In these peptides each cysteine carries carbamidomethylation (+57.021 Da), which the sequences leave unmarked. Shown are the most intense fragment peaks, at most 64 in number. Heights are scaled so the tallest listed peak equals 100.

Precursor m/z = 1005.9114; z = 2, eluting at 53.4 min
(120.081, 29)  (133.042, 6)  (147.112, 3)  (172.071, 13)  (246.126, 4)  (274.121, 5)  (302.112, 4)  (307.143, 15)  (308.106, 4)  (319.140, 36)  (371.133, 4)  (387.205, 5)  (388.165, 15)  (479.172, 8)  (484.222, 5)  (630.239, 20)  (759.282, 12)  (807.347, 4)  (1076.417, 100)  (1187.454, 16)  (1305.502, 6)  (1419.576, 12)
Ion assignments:
147.112: y1
307.143: y2
630.239: y4
759.282: y5
1076.417: y8
1419.576: y11
172.071: b2
319.140: b3
479.172: b4
807.347: b7
1187.454: y9-NH3
302.112: b3-NH3
246.126: internal CL-CO
274.121: internal CL
308.106: internal FC
388.165: internal CLN
120.081: imm F
133.042: imm C(cam)
Sequences that fit:
- NGFCLNTQPGYECYCK - confident, 99%
Calculated monoisotopic mass: 2009.8070 Da; Error: +0.6 ppm; Intensity explained: 94%; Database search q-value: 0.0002; Observed mass: 2009.808 Da

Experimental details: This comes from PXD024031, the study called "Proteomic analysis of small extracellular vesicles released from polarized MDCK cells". Source species: Canis lupus familiaris. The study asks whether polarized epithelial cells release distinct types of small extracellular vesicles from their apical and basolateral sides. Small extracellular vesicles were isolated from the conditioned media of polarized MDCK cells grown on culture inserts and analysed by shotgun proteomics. Protease: trypsin. The instrument was Q Exactive.